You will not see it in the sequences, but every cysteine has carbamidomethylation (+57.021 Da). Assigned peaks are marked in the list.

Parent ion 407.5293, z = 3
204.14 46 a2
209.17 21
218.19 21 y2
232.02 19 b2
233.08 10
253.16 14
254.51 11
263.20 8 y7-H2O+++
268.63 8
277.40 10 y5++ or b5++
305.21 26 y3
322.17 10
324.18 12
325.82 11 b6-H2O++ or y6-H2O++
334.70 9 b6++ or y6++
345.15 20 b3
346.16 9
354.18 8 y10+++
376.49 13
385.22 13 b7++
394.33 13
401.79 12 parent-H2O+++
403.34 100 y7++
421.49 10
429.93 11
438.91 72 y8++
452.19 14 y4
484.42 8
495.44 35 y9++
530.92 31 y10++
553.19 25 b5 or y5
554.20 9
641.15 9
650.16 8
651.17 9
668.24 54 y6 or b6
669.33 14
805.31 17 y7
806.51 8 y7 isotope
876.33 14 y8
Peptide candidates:
* CALAHDTFSAK (99%)
Formula: C52H81N15O17S | Precursor mass error: +0.4 ppm | Matched intensity: 74% | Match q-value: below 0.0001 | Protein: Putative sugar phosphate isomerase YwlF (ywlF, P39156) | Position in protein: 84-94 | Observed mass: 1219.566 Da

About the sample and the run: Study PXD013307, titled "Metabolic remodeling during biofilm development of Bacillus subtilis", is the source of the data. Biological source: Bacillus subtilis subsp. subtilis NCIB 3610 = ATCC 6051 = DSM 10. Experimental condition: strain: NCIB 3610; material: pellicle biofilm cells; time: 28 h. Digest: trypsin. Tandem mass spectra were obtained by HCD. Low-resolution MS/MS; allow 0.5 m/z on fragment masses.